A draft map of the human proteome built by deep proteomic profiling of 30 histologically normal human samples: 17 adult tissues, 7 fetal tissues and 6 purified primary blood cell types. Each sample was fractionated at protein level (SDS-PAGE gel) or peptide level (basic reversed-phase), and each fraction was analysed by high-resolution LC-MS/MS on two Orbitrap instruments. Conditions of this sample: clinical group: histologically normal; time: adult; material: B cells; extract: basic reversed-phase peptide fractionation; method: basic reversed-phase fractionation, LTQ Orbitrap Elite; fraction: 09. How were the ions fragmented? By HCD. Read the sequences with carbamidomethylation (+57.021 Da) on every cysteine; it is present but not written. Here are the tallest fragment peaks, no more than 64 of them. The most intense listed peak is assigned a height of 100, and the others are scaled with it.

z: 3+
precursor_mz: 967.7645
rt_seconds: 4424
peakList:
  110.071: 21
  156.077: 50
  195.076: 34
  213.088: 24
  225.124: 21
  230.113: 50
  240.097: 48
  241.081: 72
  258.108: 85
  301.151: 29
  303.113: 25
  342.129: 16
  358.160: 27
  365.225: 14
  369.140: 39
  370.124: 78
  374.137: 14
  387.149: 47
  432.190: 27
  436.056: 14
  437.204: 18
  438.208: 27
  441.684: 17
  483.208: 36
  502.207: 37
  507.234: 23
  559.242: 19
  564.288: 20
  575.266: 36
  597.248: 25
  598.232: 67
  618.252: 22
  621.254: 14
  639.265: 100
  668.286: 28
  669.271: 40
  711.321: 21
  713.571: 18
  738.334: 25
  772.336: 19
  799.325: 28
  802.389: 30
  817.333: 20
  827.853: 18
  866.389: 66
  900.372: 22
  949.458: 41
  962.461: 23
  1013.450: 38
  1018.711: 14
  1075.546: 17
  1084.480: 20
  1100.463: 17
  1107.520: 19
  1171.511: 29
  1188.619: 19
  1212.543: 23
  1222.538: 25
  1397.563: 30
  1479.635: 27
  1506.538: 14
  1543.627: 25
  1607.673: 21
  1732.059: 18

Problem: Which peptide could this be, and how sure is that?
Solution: QEELDAMTQALQEQDSAFGAVHAQM(+15.99)H, probability 0.99

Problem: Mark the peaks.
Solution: 639.265 (y5), 258.108 (b2), 370.124 (b3-NH3), 241.081 (b2-NH3), 598.232 (b5-NH3), 866.389 (y8), 230.113 (a2), 156.077 (y1), 240.097 (b2-H2O), 387.149 (b3), 949.458 (y9-CH4SO), 669.271 (b6-NH3), 369.140 (b3-H2O), 1013.450 (y9), 502.207 (y4), 575.266 (y5-CH4SO), 483.208 (b4-NH3), 802.389 (y8-CH4SO), 301.151 (int. TQA), 1171.511 (y11), 799.325 (b7-H2O), 668.286 (b6-H2O), 432.190 (int. AMTQ), 438.208 (y4-CH4SO), 358.160 (int. ELD), 597.248 (b5-H2O), 738.334 (y6), 303.113 (y2), 1212.543 (b11-H2O), 507.234 (y9²⁺), 900.372 (b8-H2O), 110.071 (imm. H), 817.333 (b7), 772.336 (y14²⁺), 827.853 (y15-NH3²⁺), 1100.463 (b10-NH3)

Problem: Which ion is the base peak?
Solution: The peak at m/z 639.265 is y5: the last 5 residues (HAQMH), charge 1+.

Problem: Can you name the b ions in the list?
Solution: b2, b3 and b7.